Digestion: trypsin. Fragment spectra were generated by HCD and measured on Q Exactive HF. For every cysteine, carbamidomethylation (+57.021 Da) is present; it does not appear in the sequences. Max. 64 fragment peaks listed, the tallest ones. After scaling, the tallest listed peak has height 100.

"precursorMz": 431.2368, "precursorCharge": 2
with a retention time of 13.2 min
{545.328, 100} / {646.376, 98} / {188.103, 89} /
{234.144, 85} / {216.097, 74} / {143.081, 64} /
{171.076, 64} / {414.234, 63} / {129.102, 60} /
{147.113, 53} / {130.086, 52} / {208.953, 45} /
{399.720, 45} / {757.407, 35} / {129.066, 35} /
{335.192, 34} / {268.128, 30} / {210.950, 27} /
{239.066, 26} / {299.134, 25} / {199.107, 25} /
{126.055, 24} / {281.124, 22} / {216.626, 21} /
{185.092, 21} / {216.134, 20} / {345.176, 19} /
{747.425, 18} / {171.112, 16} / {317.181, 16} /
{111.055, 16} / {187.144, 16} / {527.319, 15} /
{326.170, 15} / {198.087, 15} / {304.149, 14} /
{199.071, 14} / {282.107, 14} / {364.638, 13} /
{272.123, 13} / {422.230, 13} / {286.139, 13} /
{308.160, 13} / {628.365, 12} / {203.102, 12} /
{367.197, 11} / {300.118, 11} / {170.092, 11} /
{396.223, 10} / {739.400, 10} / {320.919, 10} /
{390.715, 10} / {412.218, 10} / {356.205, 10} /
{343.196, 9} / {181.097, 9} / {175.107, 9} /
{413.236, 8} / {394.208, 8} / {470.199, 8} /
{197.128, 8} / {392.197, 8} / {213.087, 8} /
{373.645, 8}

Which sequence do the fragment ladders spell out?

The 2+ precursor at m/z 431.2368 corresponds to a neutral mass of 860.459 Da.

y series, C-terminal residue first, counted from water plus a proton (19.018):
y1 147.113: +128.095 = K
y2 234.144: +87.031 = S
y3 335.192: +101.048 = T
y5 545.328: +210.136 = a gap consistent with L/I + P
y6 646.376: +101.048 = T
y7 747.425: +101.049 = T
Step from the last y ion to MH+: 114.04 = N

These singly charged ions give only part of the sequence: NTT<gap 210.136>TSK.

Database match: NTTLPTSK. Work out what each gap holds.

Gap 210.136 -> LP (210.137)
Calculated mass 860.460 Da; observed 860.459 Da.

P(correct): 0.99
Assignments: 147.113 [y1], 234.144 [y2], 335.192 [y3], 216.626 [y4++], 545.328 [y5], 646.376 [y6], 747.425 [y7], 216.097 [b2], 129.102 [y1-H2O], 130.086 [y1-NH3], 216.134 [y2-H2O], 317.181 [y3-H2O], 414.234 [y4-H2O], 527.319 [y5-H2O], 628.365 [y6-H2O], 198.087 [b2-H2O], 199.071 [b2-NH3], 299.134 [b3-H2O], 300.118 [b3-NH3], 412.218 [b4-H2O], 188.103 [a2], 422.230 [precursor-H2O++], 171.112 [int PT-CO], 175.107 [int TT-CO], 181.097 [int PT-H2O], 185.092 [int TT-H2O], 199.107 [int PT], 203.102 [int TT], 268.128 [int PTS-H2O], 286.139 [int PTS], 413.236 [int TTLP]